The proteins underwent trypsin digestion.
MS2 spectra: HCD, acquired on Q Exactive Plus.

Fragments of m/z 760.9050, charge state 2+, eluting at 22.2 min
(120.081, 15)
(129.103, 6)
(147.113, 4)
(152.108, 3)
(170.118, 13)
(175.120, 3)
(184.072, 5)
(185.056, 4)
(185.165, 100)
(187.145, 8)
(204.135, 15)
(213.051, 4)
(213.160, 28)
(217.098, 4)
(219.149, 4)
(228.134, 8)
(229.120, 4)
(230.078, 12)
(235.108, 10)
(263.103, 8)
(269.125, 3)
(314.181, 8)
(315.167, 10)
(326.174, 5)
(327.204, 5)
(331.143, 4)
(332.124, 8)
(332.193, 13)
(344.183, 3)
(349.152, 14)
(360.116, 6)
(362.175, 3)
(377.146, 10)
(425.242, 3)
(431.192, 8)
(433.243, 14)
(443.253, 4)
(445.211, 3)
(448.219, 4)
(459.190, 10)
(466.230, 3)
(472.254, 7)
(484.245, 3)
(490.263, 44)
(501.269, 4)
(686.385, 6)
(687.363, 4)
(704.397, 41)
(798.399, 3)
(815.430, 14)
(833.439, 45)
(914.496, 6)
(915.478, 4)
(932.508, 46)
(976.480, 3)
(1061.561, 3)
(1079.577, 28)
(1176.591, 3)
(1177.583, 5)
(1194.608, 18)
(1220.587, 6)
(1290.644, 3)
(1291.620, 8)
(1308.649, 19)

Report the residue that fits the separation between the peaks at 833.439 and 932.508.
Peak-to-peak difference 99.069; matches valine (V), residue mass 99.068.

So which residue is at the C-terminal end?
The residue is lysine (K).

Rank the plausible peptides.
VINDFVEK[+86.0368]GTQGK (0.90)

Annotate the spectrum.
immonium F = 120.081 | y1-H2O = 129.103 | y1 = 147.113 | a2 = 185.165 | y2 = 204.135 | b2 = 213.160 | int(IN) = 228.134 | int(VE) = 229.120 | int(ND) = 230.078 | int(DF-CO) = 235.108 | int(DF) = 263.103 | y3-H2O = 314.181 | y3-NH3 = 315.167 | int(EK[+86.0368]-H2O) = 326.174 | b3 = 327.204 | y3 = 332.193 | int(EK[+86.0368]) = 344.183 | int(DFV) = 362.175 | int(NDF) = 377.146 | int(VEK[+86.0368]-H2O) = 425.242 | y4 = 433.243 | int(VEK[+86.0368]) = 443.253 | y5-H2O = 472.254 | y5 = 490.263 | int(K[+86.0368]GTQ) = 501.269 | y6-H2O = 686.385 | y6-NH3 = 687.363 | y6 = 704.397 | y7-H2O = 815.430 | y7 = 833.439 | y8-H2O = 914.496 | y8-NH3 = 915.478 | y8 = 932.508 | y9-H2O = 1061.561 | y9 = 1079.577 | y10-H2O = 1176.591 | y10-NH3 = 1177.583 | y10 = 1194.608 | y11-H2O = 1290.644 | y11-NH3 = 1291.620 | y11 = 1308.649